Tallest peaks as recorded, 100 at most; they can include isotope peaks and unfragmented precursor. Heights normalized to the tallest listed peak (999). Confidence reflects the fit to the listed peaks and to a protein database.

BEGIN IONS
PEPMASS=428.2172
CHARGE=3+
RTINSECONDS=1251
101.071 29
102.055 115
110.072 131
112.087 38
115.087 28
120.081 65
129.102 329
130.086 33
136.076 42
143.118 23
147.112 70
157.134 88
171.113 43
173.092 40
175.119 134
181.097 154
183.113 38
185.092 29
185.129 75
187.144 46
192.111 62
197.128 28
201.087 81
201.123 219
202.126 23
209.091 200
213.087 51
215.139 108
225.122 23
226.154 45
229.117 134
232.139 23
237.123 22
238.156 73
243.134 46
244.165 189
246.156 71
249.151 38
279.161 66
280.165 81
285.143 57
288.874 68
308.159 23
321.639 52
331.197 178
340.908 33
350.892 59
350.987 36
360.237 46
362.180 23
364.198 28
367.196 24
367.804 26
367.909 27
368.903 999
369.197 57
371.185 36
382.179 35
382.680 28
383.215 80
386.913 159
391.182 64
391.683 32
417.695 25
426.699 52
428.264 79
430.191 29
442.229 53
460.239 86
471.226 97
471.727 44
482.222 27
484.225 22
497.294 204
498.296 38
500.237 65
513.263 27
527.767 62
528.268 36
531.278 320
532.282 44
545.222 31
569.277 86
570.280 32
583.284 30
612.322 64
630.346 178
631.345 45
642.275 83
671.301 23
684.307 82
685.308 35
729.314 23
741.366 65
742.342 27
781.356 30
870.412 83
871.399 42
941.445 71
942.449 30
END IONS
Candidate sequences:
#1 VELAEEDHGRK	0.99
Mods: none
Monoisotopic mass: 1281.6313 Da
Precursor error: -1.2 ppm
Share of listed intensity explained: 27%
Cleavages seen: 8 of 10
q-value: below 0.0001
Residues the ladder does not order: V1-E2, G9-R10
Interpreted peaks:
E immonium	102.055
H immonium	110.072
R-NH3 immonium	112.087
y1-H2O	129.102
y1-NH3	130.086
y1	147.112
a2	201.123
a2 isotope	202.126
b2	229.117
y4++	249.151
y3	360.237
y6-H2O++	362.180
y6++	371.185
y8++	471.226
y8++ isotope	471.727
y4	497.294
y4 isotope	498.296
y9++	527.767
y9++ isotope	528.268
y10-H2O++	583.284
y5	612.322
y6	741.366
y7	870.412
y8	941.445
y8 isotope	942.449

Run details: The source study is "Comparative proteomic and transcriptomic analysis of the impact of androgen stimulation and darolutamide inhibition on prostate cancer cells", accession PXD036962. Source species: Homo sapiens. Conditions of this sample: strain: VCaP; material: prostate cancer cell line. For digestion, trypsin was used. Fragmentation: HCD; instrument: Q Exactive Plus.